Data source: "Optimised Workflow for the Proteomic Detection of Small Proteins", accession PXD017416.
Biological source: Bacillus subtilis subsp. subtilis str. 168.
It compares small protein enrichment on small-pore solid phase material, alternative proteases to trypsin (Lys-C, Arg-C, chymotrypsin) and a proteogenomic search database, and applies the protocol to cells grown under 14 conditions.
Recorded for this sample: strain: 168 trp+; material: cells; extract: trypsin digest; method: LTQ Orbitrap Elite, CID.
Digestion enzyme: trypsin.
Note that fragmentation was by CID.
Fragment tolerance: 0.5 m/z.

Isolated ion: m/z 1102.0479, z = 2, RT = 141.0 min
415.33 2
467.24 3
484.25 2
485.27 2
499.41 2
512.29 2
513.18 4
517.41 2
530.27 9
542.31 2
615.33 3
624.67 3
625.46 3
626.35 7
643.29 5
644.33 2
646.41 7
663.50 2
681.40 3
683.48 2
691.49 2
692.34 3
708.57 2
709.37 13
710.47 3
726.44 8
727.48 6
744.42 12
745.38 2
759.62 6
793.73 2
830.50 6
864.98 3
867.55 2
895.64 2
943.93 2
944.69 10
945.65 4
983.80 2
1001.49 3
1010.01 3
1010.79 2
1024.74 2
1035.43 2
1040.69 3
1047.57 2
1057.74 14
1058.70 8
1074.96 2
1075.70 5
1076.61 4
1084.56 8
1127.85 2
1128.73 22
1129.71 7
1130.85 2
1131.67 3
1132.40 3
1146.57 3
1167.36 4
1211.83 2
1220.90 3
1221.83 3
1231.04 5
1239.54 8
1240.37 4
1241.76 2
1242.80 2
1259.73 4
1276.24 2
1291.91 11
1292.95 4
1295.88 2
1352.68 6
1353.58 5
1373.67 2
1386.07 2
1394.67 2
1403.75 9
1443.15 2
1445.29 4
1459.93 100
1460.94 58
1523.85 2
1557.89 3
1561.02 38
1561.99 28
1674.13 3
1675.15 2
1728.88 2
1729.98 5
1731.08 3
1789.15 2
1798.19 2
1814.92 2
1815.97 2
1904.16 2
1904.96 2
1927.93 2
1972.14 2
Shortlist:
1. [Carbamidomethyl]-GANDDITPAYALNALEQIEK (low, 50%)
2. GAND[Carbamidomethyl]DITPAYALNALEQIEK (very low, 5%)
Explained peaks under the best match: y13+ at 1459.93, y13+ iso1 at 1460.94, y14+ at 1561.02, y14+ iso1 at 1561.99, y10+ at 1128.73, y9+ at 1057.74, b7+ at 744.42, y11+ at 1291.91, y8+ at 944.69, b5+ at 530.27, b7-H2O+ at 726.44, y5+ at 646.41, b6-NH3+ at 626.35, y6+ at 759.62, y7+ at 830.50, b6+ at 643.29, b10+ at 1075.70, b10+ iso1 at 1076.61, y8+ iso1 at 945.65, b12+ at 1259.73, b5-NH3+ at 513.18, y11+ iso1 at 1292.95, y15+ at 1674.13, a6+ at 615.33, b15+ at 1557.89, y9-NH3+ at 1040.69, b11+ at 1146.57, y4-H2O+ at 499.41, b6+ iso1 at 644.33, b13+ at 1373.67, b7+ iso1 at 745.38, b17+ at 1814.92, b12-H2O+ at 1241.76, y15+ iso1 at 1675.15, y4+ at 517.41, b17+ iso1 at 1815.97